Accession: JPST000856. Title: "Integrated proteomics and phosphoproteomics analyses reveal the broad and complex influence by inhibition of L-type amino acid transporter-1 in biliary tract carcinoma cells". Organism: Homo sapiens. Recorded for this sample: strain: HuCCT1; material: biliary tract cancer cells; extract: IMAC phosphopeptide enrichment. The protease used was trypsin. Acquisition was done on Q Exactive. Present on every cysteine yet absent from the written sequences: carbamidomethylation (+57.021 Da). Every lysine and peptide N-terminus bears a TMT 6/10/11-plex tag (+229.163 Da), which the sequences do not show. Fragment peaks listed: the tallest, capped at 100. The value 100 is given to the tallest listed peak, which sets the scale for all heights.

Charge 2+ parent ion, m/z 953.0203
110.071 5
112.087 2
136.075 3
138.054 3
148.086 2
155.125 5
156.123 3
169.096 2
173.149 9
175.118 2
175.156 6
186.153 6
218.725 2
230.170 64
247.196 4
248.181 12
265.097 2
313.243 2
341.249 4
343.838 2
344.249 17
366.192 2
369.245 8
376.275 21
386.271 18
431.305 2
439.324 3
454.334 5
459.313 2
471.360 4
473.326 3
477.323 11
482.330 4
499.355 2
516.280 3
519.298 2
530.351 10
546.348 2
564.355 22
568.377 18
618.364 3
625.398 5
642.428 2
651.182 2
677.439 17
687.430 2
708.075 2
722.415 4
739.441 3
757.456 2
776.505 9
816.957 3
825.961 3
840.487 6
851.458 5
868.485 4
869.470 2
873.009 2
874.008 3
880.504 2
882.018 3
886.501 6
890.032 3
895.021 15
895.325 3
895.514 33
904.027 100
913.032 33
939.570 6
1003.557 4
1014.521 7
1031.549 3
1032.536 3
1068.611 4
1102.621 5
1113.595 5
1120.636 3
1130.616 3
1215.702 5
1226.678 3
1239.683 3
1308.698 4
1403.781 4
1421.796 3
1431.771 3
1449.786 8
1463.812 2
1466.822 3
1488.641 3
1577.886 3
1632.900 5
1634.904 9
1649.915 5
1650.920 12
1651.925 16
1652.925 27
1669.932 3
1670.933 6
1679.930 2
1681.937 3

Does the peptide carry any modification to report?
Yep: phosphorylation on S3.

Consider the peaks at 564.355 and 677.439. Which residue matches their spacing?
The two peaks differ by 113.084; this matches leucine or isoleucine (L/I), residue mass 113.084.

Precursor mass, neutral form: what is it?
1904.026 Da, where the mass equals 2 times (m/z − 1.00728).

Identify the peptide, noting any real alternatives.
1) RLS[+79.9663]GNEYVLSTK: 0.99

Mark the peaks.
y1 +K 376.275, y2 +T 477.323, y3 +S 564.355, y4 +L 677.439, y5 +V 776.505, y6 +Y 939.570, y7 +E 1068.611, y9 +GN 1239.683, b1 +R 386.271, b2 +L 499.355, y2-18 459.313, y3-18 546.348, y10-98 1308.698, b2-17 482.330, b3-98 568.377, b4-98 625.398, b5-98 739.441, b6-98 868.485, b7-98 1031.549, b7-98^2 516.280, b8-98 1130.616, b11-98 1431.771, a2 471.360, precursor-98^2 904.027, Imm-R-17 112.087, Imm-Y 136.075, intact tag 230.170

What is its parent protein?
High affinity cAMP-specific and IBMX-insensitive 3',5'-cyclic phosphodiesterase 8A (PDE8A, O60658), residues 455 to 466.